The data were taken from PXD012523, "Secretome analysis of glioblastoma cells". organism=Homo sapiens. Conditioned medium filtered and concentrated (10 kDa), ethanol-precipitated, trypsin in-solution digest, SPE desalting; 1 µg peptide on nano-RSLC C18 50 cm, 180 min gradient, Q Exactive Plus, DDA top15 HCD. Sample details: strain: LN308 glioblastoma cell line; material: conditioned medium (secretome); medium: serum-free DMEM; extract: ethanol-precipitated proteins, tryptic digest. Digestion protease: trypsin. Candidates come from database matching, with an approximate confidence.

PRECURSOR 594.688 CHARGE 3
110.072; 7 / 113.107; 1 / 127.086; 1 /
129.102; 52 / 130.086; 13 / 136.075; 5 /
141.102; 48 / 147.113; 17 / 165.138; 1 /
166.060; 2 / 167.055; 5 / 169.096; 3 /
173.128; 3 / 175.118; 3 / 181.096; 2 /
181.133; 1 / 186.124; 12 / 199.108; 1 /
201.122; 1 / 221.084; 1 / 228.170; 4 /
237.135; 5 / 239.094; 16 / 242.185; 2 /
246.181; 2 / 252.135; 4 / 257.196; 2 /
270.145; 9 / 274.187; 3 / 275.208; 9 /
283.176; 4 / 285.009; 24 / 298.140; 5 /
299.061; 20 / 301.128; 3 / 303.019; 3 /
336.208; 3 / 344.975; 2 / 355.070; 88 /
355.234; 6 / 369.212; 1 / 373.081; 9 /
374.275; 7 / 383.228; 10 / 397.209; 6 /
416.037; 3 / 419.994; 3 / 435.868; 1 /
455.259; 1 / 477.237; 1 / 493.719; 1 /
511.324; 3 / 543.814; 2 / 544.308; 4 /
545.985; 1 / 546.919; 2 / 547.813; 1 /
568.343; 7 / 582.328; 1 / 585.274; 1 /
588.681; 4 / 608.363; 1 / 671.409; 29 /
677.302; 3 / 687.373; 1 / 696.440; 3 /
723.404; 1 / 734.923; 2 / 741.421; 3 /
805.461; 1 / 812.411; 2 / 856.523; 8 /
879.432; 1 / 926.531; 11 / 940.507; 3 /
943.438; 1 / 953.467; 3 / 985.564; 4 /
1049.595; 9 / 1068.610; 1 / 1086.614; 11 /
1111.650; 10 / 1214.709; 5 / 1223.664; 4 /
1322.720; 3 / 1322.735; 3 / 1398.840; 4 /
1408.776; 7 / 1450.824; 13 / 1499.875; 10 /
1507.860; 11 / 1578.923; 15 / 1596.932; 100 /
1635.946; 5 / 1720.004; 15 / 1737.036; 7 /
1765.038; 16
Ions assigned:
m/z 129.10: y1-H2O
m/z 130.09: y1-NH3
m/z 147.11: y1
m/z 252.14: internal PTA-H2O
m/z 257.20: y2-H2O
m/z 270.15: internal PTA
m/z 275.21: y2
m/z 283.18: b2
m/z 298.14: internal PAE
m/z 336.21: y6 2+
m/z 374.28: y3
m/z 383.23: internal PTAI
m/z 397.21: internal PAEV
m/z 455.26: b4
m/z 511.32: internal PTAIK
m/z 543.81: y10 2+
m/z 547.81: b10-NH3 2+
m/z 568.34: b5
m/z 588.68: precursor-H2O 3+
m/z 671.41: y6
m/z 696.44: b6
m/z 856.52: y8
m/z 926.53: b8
m/z 985.56: y9
m/z 1068.61: y10-H2O
m/z 1086.61: y10
m/z 1111.65: b10
m/z 1214.71: y11
m/z 1398.84: y13
m/z 1408.78: b13
m/z 1499.88: y14
m/z 1507.86: b14
m/z 1578.92: y15-H2O
m/z 1596.93: y15
m/z 1635.95: b15
Peptide call: K(cam)PTAIKTEGKPAEVKK
ID confidence: 50%
Other contenders: (cam)-KPTAIKTEGKPAEVKK (40%)
Protein: Microtubule-associated protein 4 (MAP4, P27816)
Location: 833-848
Organism: Homo sapiens
Measured neutral mass: 1781.042 Da